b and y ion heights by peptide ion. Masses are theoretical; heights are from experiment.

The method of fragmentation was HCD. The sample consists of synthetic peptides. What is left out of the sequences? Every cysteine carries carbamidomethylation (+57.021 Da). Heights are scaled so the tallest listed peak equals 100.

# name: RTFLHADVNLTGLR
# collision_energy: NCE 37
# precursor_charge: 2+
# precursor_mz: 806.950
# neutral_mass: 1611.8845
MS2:
175.119 ... 79 "y1"
258.156 ... 5 "b2"
288.203 ... 5 "y2"
345.224 ... 6 "y3"
405.224 ... 6 "b3"
421.219 ... 35 "b7 2+"
446.272 ... 6 "y4"
470.754 ... 12 "b8 2+"
518.309 ... 5 "b4"
527.775 ... 47 "b9 2+"
548.299 ... 18 "y10 2+"
559.356 ... 5 "y5"
584.317 ... 11 "b10 2+"
604.841 ... 3 "y11 2+"
655.367 ... 12 "b5"
663.352 ... 11 "b12 2+"
673.399 ... 6 "y6"
726.405 ... 6 "b6"
728.899 ... 5 "y13 2+"
772.468 ... 100 "y7"
841.432 ... 77 "b7"
887.495 ... 26 "y8"
940.500 ... 12 "b8"
958.532 ... 47 "y9"
1054.543 ... 14 "b9"
1095.591 ... 38 "y10"
1208.675 ... 15 "y11"
1268.675 ... 5 "b11"
1325.696 ... 15 "b12"
1355.743 ... 14 "y12"
1438.780 ... 12 "b13"
1456.791 ... 12 "y13"

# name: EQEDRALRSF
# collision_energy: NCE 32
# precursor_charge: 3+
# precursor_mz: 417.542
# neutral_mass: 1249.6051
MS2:
166.086 ... 36 "y1"
253.118 ... 8 "y2"
375.224 ... 47 "y6 2+"
409.219 ... 20 "y3"
432.738 ... 70 "y7 2+"
497.259 ... 100 "y8 2+"
522.303 ... 18 "y4"
561.289 ... 20 "y9 2+"
593.341 ... 24 "y5"

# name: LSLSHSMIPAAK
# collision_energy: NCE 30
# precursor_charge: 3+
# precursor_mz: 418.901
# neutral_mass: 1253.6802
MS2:
147.113 ... 36 "y1"
193.624 ... 5 "y4 2+"
201.123 ... 39 "b2"
218.150 ... 29 "y2"
289.187 ... 8 "y3"
386.240 ... 100 "y4"
427.731 ... 56 "y8 2+"
471.247 ... 49 "y9 2+"
499.324 ... 13 "y5"
519.276 ... 2 "b10 2+"
527.789 ... 19 "y10 2+"
571.305 ... 82 "y11 2+"
630.364 ... 17 "y6"
717.396 ... 59 "y7"
756.371 ... 35 "b7"
854.455 ... 14 "y8"
869.455 ... 3 "b8"
941.487 ... 17 "y9"

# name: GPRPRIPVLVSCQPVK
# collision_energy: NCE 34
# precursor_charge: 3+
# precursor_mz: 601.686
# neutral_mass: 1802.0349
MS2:
147.113 ... 27 "y1"
155.081 ... 2 "b2"
246.181 ... 3 "y2"
282.672 ... 7 "b5 2+"
311.183 ... 3 "b3"
339.214 ... 2 "b6 2+"
343.234 ... 20 "y3"
437.275 ... 3 "b8 2+"
493.817 ... 12 "b9 2+"
515.292 ... 3 "y9 2+"
543.351 ... 25 "b10 2+"
586.867 ... 28 "b11 2+"
631.323 ... 2 "y5"
666.882 ... 36 "b12 2+"
718.355 ... 8 "y6"
730.911 ... 100 "b13 2+"
746.937 ... 3 "y13 2+"
779.438 ... 9 "b14 2+"
817.424 ... 8 "y7"
828.972 ... 13 "b15 2+"
930.508 ... 4 "y8"

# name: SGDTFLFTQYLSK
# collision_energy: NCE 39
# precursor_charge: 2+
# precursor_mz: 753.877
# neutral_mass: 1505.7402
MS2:
145.061 ... 70 "b2"
147.113 ... 32 "y1"
234.145 ... 100 "y2"
260.088 ... 98 "b3"
347.229 ... 62 "y3"
361.135 ... 65 "b4"
508.204 ... 17 "b5"
510.292 ... 64 "y4"
638.351 ... 15 "y5"
739.398 ... 37 "y6"
886.467 ... 43 "y7"
999.551 ... 27 "y8"
1146.619 ... 9 "y9"
1247.667 ... 2 "y10"

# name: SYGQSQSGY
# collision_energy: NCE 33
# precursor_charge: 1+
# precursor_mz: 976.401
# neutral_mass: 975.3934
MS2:
182.081 ... 29 "y1"
239.103 ... 22 "y2"
251.103 ... 100 "b2"
308.124 ... 33 "b3"
326.135 ... 40 "y3"
436.183 ... 91 "b4"
454.193 ... 22 "y4"
523.215 ... 58 "b5"
541.225 ... 24 "y5"
651.273 ... 38 "b6"
738.305 ... 16 "b7"

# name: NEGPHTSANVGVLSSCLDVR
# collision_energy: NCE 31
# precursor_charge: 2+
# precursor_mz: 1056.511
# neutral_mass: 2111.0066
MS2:
175.119 ... 20 "y1"
274.187 ... 100 "y2"
389.214 ... 5 "y3"
535.226 ... 22 "b5"
636.274 ... 18 "b6"
662.329 ... 8 "y5"
723.306 ... 5 "b7"
749.361 ... 5 "y6"
794.343 ... 8 "b8"
836.393 ... 22 "y7"
857.931 ... 8 "y16 2+"
906.457 ... 12 "y17 2+"
908.386 ... 10 "b9"
934.968 ... 30 "y18 2+"
949.477 ... 25 "y8"
999.489 ... 8 "y19 2+"
1007.454 ... 25 "b10"
1105.567 ... 35 "y10"
1163.544 ... 5 "b12"
1204.635 ... 12 "y11"
1318.678 ... 18 "y12"
1389.715 ... 15 "y13"
1476.748 ... 27 "y14"
1577.795 ... 18 "y15"